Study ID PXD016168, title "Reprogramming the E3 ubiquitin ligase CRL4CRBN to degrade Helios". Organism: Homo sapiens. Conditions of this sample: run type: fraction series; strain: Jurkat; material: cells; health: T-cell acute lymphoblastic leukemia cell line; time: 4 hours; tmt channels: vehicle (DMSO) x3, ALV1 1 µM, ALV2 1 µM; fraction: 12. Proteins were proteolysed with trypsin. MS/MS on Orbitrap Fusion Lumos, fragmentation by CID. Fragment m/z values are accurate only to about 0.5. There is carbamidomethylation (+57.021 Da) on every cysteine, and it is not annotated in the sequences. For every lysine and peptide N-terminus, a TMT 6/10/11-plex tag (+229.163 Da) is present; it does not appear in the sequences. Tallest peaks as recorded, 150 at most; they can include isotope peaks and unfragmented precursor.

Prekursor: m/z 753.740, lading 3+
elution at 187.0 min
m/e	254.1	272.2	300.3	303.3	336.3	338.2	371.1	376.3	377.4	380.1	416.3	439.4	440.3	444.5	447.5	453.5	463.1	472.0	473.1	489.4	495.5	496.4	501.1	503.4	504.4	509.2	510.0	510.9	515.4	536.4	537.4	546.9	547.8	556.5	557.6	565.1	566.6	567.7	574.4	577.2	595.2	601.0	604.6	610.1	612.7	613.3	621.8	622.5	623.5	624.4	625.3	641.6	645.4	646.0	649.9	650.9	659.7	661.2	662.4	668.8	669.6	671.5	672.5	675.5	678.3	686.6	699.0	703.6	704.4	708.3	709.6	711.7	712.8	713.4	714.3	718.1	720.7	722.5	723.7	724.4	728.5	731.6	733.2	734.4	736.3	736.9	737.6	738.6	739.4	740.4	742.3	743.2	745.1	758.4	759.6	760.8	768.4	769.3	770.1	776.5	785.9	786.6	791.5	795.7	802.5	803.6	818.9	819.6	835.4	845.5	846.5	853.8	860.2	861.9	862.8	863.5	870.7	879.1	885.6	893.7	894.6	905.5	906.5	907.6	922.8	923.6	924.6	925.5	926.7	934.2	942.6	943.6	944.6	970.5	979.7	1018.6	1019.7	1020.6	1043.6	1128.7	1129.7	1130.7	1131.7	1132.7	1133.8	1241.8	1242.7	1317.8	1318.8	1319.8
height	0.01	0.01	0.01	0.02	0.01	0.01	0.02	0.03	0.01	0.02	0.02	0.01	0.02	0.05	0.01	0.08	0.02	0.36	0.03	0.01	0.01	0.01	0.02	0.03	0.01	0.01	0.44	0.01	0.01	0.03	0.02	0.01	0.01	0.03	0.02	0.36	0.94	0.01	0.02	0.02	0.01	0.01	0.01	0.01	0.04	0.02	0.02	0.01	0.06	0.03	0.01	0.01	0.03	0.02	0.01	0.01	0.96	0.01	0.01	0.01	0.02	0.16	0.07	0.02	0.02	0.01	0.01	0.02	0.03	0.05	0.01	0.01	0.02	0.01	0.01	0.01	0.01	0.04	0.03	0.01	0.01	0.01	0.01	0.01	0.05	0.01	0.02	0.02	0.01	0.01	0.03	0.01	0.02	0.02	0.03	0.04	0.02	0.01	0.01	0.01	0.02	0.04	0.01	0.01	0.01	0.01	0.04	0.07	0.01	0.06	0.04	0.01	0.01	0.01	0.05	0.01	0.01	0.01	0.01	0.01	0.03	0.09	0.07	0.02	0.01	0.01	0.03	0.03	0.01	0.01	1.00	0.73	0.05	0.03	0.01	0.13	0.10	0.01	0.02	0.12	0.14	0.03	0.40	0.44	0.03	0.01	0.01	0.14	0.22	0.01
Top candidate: TALCTELLWPSSPASLQR (prob. 99%)
Elemental formula: C97[13C]4H164N25[15N]O30S
Monoisotopic mass: 2258.1932 Da
Intensity explained: 67%
Cleavages seen: 7 of 17
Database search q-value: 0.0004
Protein: Ankyrin repeat domain-containing protein 50 (ANKRD50, Q9ULJ7)
Location: 84-101
Protein's organism: Homo sapiens
Neutral mass: 2258.198 Da
Fragment annotation: 942.6 y9; 659.7 b9 2+; 566.6 b8 2+; 943.6 y9 isotope; 510.0 b7 2+; 1131.7 b8; 472.0 y9 2+; 565.1 y10 2+; 671.5 y6; 1317.8 b9; 1018.6 b7; 1128.7 y10; 1019.7 b7 isotope; 905.5 b6; 672.5 y6 isotope; 906.5 b6 isotope; 845.5 y8; 846.5 y8 isotope; 503.4 y4; 924.6 y9-H2O; 504.4 y4 isotope